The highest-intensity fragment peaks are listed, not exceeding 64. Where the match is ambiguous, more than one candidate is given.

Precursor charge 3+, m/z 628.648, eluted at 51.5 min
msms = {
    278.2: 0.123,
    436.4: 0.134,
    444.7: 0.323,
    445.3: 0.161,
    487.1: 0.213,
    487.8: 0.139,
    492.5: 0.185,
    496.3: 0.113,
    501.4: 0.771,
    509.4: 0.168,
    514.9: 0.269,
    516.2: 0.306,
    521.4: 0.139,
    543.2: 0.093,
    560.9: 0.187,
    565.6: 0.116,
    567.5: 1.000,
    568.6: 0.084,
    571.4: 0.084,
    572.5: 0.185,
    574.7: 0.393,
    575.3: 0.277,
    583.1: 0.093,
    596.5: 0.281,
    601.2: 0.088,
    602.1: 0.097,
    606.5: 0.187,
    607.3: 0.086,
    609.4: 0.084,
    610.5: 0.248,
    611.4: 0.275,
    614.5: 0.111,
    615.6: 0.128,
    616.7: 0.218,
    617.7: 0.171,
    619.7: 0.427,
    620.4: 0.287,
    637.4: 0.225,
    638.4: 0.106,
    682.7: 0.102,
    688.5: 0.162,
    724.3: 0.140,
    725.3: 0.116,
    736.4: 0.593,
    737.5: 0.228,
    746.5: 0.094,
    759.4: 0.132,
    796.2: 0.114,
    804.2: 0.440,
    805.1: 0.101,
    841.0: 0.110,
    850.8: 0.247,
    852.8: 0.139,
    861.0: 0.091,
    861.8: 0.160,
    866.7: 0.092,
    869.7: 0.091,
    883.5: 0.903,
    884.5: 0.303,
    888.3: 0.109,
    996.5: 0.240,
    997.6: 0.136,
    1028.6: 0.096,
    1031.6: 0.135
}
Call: YNDKTHEIFVQTNFK (firm)
Elemental formula: C86H126N22O26 | Calculated mass: 1882.9214 Da | Intensity explained: 45% | Bonds covered: 11 of 14 | Species: Staphylococcus aureus | Order taken from the database: Y1-N2, T5-H6, T12-N13
Ion assignments: 883.5 (y7), 501.4 (b8(2+)), 736.4 (y6), 804.2 (y13(2+)), 574.7 (y14(3+) or b9(2+)), 444.7 (b7(2+)), 884.5 (y7 iso1), 620.4 (y5-NH3), 996.5 (y8), 737.5 (y6 iso1), 637.4 (y5), 509.4 (y4), 688.5 (b11(2+)), 521.4 (b4), 997.6 (y8 iso1), 759.4 (b6), 278.2 (b2), 796.2 (b13(2+)), 888.3 (b7), 638.4 (y5 iso1), 682.7 (y11(2+)), 746.5 (y12(2+)), 869.7 (b14(2+))

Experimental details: The biological source of the sample is Staphylococcus aureus subsp. aureus str. Newman. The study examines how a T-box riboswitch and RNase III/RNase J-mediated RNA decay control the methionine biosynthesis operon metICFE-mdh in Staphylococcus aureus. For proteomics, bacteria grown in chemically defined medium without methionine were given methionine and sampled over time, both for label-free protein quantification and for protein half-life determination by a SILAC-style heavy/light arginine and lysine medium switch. The sample: strain: Newman; material: cells; medium: chemically defined medium without methionine; treatment: methionine addition after methionine deprivation; dose: 10 mM methionine; time: 60 min after methionine addition; method: Orbitrap Elite, label-free. Proteolysis was carried out with trypsin. Method used for fragmentation: CID. MS2 resolution: low (0.5 m/z tolerance).